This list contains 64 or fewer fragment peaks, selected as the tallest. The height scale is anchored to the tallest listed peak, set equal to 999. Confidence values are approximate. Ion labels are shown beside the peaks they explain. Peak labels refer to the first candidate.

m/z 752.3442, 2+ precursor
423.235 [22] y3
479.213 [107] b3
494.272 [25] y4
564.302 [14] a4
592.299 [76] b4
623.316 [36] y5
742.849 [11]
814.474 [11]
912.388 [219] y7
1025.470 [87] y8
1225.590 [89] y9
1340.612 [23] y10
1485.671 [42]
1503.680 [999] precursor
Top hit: YDK[+72.0211]IC[+57.0215]EEAFTR (confidence 90%)
Modifications: lactylation on K3 and carbamidomethylation on C5 | Elemental formula: C65H98N16O23S | Calculated monoisotopic mass: 1502.6711 Da | Matched intensity: 96% | Cleavages seen: 7 of 10 | Protein: 2-oxoglutarate dehydrogenase complex component E1 (Ogdh, Q60597) | Position in protein: 562-572 | Protein's organism: Mus musculus | Observed mass: 1502.674 Da | Stretches of unproven order: C5-E6, F9-R11

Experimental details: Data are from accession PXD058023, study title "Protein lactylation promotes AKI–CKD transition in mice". The sample material stems from Mus musculus. The sample: material: kidney. The protease used was trypsin. The mass spectrometer was timsTOF Pro. These are deconvoluted peaks, so an ion of higher charge, the precursor included, can appear at its 1+ m/z.